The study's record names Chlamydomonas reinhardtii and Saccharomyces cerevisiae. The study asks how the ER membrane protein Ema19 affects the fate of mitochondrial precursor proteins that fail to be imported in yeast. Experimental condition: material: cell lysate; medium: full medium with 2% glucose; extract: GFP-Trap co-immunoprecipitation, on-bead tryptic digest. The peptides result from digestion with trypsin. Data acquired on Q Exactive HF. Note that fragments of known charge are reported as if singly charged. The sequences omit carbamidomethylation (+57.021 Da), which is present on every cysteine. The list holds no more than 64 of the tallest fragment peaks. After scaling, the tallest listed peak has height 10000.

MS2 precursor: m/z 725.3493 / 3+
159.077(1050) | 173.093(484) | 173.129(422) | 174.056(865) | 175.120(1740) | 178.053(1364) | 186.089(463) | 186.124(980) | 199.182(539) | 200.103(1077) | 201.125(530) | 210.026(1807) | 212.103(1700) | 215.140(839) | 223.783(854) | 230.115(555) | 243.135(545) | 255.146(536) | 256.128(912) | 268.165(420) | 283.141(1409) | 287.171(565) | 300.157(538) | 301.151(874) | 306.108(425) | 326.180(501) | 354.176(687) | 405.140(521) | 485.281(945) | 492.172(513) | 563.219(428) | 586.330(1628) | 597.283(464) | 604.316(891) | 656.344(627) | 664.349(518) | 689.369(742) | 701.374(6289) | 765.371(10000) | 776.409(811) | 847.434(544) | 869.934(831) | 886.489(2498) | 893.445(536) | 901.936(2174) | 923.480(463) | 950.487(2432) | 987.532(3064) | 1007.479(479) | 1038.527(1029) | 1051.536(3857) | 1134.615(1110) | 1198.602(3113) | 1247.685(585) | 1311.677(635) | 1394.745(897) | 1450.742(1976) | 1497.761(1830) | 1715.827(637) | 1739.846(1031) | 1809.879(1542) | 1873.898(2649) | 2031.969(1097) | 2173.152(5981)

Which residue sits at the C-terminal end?
It is arginine (R).

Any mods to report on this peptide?
Yes. Present: dioxidation on W7 and oxidation on M17.

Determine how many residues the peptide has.
A total of 20 residues.

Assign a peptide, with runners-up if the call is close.
AAGTASW(+31.99)GELFTGKPAM(+15.99)FQR [probable, 90%]

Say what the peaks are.
175.12 is y1+, 597.28 is y4+, 765.37 is y6+, 950.49 is y8+, 1051.54 is y9+, 1198.60 is y10+, 1311.68 is y11+, 656.34 is y11++, 1497.76 is y13+, 1715.83 is y14+, 901.94 is y15++, 1873.90 is y16+, 2031.97 is y18+, 200.10 is b3+, 301.15 is b4+, 701.37 is y6-CH4SO+, 886.49 is y8-CH4SO+, 987.53 is y9-CH4SO+, 1247.69 is y11-CH4SO+, 869.93 is y15-CH4SO++, 1007.48 is y18-H2O++, 283.14 is b4-H2O+, 354.18 is b5-H2O+, 159.08 is int(GT), 173.09 is int(TA), 186.12 is int(GK), 212.10 is int(AGT-H2O), 215.14 is int(EL-CO), 230.12 is int(AGT), 243.14 is int(EL), 287.17 is int(TGK), 300.16 is int(GEL), 306.11 is int(SW(+31.99)), 405.14 is int(W(+31.99)GE), 492.17 is int(SW(+31.99)GE)

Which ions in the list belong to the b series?
b3 and b4.

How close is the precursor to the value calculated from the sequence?
From the calculated m/z, 725.3494, an error of -0.1 ppm follows.

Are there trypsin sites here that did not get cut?
Zero.

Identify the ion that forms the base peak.
The m/z 765.371 peak is y6+, meaning the last 6 residues (PAMFQR), charge 1+.